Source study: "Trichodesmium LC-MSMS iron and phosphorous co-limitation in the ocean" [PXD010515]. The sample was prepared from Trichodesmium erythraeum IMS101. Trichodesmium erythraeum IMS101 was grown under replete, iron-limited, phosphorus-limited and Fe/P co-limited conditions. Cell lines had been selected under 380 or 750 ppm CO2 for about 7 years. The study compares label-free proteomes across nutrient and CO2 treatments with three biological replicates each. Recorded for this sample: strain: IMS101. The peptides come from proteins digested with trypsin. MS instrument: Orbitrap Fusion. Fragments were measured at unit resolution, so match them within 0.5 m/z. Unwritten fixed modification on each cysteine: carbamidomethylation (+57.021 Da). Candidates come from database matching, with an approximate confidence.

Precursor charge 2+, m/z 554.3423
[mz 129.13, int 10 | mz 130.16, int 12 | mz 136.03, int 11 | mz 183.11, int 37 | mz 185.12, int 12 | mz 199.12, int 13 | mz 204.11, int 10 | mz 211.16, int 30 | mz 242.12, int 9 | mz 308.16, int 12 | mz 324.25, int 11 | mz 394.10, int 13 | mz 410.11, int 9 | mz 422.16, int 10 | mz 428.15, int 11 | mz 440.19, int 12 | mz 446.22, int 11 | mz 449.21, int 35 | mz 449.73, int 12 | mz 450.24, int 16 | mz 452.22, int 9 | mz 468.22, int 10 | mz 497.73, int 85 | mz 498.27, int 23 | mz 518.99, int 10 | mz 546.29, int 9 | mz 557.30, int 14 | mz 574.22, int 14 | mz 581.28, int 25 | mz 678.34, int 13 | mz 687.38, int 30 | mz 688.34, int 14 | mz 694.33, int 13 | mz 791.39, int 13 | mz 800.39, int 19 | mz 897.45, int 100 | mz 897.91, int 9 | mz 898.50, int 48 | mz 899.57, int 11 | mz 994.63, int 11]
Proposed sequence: IPPILQELGK, probability 0.99
Chemical formula: C52H90N12O14
Intensity explained: 57%
Backbone bonds with an ion: 8 of 9
Protein match: DNA mismatch repair protein MutS (mutS, Q10YG4)
Position in protein: 446-455
Protein's organism: Trichodesmium erythraeum
Residues the ladder does not order: G9-K10
Explained peaks:
ion	m/z
y1-18	129.13
a2	183.11
y2	204.11
b2	211.16
b3	308.16
y4-18	428.15
y4	446.22
y8^2	449.21
y9^2	497.73
y5	574.22
y6	687.38
y6 13C	688.34
b7	791.39
y7	800.39
y8	897.45
y9	994.63